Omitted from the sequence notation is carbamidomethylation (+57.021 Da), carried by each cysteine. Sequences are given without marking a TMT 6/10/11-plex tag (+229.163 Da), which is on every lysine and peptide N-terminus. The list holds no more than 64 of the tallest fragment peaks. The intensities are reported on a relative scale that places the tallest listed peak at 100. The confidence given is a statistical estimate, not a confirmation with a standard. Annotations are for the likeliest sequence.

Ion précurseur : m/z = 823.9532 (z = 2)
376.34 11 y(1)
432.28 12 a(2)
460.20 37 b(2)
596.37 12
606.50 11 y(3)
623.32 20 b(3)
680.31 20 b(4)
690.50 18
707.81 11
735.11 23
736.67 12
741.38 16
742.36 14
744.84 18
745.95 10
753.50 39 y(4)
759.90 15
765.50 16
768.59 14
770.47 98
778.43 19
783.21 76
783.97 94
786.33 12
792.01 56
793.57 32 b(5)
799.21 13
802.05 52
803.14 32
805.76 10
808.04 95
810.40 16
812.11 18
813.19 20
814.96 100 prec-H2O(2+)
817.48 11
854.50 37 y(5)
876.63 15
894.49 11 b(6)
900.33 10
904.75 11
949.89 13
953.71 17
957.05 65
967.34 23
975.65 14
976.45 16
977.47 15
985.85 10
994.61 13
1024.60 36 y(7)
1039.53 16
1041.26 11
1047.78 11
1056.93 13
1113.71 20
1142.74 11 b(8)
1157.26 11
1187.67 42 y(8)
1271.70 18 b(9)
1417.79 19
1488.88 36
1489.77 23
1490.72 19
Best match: TEYGLTFTEK
Reliability: firm
Calculated monoisotopic mass: 1645.8969 Da; Precursor error: -3.1 ppm; Backbone bonds with an ion: 8 of 9; Protein match: Non-selective voltage-gated ion channel VDAC1 (Vdac1, Q9Z2L0); Position in protein: 65-74; Taxon: Rattus norvegicus; Precursor neutral mass: 1645.892 Da

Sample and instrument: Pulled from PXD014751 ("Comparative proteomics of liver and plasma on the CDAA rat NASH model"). Source organism: Rattus norvegicus. Sample conditions: strain: Han Wistar (RjHan:WI); time: 12 weeks on diet; diet: CDAA and CSAA animals mixed in one TMT plex. The digesting enzyme was trypsin. MS instrument: Orbitrap Fusion Lumos | fragmentation: CID. Fragment m/z values are accurate only to about 0.5.